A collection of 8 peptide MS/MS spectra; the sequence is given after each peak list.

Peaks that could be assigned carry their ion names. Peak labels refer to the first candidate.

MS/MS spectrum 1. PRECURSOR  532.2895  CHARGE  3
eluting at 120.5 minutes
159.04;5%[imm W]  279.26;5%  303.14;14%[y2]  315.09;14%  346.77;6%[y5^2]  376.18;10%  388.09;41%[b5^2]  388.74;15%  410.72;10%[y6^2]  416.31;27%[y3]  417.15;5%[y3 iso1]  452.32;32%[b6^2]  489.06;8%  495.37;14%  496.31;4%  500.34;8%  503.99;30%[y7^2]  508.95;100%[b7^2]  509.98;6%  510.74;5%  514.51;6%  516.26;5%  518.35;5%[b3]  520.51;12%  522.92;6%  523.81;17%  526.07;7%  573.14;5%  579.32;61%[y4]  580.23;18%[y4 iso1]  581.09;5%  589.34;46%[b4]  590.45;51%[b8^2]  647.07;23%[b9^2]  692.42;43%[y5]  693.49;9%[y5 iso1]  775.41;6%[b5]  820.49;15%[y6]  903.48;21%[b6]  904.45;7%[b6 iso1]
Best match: [+229.1629]-SNSAWQIYLQR
Confidence: 99%
Explained intensity: 79%

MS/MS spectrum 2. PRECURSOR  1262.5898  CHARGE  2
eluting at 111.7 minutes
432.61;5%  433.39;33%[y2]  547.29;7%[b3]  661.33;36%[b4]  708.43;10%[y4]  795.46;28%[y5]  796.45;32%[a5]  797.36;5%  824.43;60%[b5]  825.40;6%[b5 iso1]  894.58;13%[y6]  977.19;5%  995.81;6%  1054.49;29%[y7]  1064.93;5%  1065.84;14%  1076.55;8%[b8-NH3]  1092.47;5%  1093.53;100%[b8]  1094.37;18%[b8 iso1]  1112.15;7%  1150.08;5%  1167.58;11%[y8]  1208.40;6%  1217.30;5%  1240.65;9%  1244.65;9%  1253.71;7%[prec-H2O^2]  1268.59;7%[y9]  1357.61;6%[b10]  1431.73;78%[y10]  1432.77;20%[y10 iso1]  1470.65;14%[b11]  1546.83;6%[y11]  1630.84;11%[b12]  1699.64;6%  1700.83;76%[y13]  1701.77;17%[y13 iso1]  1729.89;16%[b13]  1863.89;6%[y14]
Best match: [+229.1629]-ESTNYPGDYTLC[+57.0215]VSC[+57.0215]DGK[+229.1629]
Confidence: 99%
Explained intensity: 88%

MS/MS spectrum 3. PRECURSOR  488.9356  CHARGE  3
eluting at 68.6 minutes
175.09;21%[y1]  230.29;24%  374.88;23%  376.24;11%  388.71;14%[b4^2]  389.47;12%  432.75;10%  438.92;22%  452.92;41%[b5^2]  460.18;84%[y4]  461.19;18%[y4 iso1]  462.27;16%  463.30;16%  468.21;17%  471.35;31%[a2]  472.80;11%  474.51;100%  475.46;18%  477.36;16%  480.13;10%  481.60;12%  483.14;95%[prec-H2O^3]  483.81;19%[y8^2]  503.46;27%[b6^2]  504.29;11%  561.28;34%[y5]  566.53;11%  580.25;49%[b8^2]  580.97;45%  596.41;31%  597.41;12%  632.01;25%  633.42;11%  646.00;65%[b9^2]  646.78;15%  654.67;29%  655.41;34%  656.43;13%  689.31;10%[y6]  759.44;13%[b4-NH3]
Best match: [+229.1629]-RLNYQTPGMR
Confidence: 99%
Explained intensity: 48%

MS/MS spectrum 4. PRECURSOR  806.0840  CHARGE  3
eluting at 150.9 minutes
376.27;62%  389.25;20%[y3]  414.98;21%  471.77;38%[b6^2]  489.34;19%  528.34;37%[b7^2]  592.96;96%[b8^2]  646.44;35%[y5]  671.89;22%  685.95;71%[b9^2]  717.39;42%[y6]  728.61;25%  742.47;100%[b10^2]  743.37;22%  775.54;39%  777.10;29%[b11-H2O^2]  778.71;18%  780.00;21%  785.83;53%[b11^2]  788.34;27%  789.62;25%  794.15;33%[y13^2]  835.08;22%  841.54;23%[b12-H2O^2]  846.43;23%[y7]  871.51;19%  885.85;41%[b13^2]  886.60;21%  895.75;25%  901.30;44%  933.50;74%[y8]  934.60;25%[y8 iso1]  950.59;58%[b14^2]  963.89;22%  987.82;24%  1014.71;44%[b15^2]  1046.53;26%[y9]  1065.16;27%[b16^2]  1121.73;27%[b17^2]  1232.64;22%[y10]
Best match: [+229.1629]-DTVHM[+15.9949]LLEWLSEAEQTLR
Confidence: 99%
Explained intensity: 66%

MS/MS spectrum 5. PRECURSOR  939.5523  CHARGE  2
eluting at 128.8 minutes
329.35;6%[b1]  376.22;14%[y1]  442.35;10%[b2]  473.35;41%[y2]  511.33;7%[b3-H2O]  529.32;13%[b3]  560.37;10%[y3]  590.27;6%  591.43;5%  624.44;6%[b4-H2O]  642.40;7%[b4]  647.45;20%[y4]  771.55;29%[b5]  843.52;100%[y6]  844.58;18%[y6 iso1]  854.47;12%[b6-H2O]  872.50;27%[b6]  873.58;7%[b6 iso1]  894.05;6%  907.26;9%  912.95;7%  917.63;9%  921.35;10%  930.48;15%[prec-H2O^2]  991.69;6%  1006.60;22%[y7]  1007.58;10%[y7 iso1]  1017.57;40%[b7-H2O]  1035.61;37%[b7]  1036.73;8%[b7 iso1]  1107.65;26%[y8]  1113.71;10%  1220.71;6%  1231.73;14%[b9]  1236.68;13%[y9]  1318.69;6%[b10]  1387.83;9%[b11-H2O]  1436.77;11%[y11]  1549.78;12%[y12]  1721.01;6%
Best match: [+229.1629]-VLSLETYPVSSPK[+229.1629]
Confidence: 99%
Explained intensity: 87%

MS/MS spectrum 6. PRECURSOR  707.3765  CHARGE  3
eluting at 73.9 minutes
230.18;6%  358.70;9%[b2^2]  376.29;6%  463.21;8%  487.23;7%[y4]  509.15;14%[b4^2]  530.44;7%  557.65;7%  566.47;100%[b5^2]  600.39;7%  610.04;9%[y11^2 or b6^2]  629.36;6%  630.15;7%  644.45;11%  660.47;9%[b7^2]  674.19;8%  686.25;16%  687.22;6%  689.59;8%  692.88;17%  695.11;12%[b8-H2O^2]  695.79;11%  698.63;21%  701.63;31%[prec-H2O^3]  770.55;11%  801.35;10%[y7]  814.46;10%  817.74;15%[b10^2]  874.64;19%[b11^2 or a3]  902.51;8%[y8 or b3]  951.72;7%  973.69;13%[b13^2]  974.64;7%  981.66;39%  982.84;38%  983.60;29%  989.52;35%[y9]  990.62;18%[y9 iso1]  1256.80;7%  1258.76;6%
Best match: [+229.1629]-K[+229.1629]EWNDSTSVQNPTR
Confidence: 99%
Explained intensity: 50%

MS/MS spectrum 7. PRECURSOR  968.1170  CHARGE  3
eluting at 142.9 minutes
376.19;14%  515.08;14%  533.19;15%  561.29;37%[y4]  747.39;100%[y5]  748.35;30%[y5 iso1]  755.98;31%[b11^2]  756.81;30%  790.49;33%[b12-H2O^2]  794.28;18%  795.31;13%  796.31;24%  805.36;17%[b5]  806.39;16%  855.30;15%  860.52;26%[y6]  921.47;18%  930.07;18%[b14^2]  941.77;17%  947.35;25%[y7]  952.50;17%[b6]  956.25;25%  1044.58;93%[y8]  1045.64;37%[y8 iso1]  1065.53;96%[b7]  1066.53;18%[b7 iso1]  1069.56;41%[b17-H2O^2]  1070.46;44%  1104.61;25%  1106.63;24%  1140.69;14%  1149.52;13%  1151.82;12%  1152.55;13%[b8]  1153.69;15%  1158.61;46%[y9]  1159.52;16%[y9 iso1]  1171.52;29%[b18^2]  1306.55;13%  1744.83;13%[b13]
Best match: [+229.1629]-TEDVMFISDNESFNPSLWEEQR
Confidence: 90%
Explained intensity: 66%

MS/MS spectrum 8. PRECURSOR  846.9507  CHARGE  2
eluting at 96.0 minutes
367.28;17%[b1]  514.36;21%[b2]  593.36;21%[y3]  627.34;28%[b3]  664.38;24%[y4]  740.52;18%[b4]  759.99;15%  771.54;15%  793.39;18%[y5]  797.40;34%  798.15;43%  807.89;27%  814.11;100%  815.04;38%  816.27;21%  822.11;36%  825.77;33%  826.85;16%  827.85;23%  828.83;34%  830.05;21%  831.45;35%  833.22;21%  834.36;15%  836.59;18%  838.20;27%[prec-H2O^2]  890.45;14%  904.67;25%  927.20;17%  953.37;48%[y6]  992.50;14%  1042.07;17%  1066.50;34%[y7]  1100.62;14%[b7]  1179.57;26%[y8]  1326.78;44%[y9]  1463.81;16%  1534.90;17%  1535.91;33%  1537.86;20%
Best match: [+229.1629]-HFLLC[+57.0215]EAC[+57.0215]GK[+229.1629]
Confidence: 99%
Explained intensity: 32%

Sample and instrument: The sample was taken from Homo sapiens. Digestion protease: trypsin. Mass spectrometer Orbitrap Fusion, fragmentation CID. Expect fragment mass errors of up to 0.5 m/z.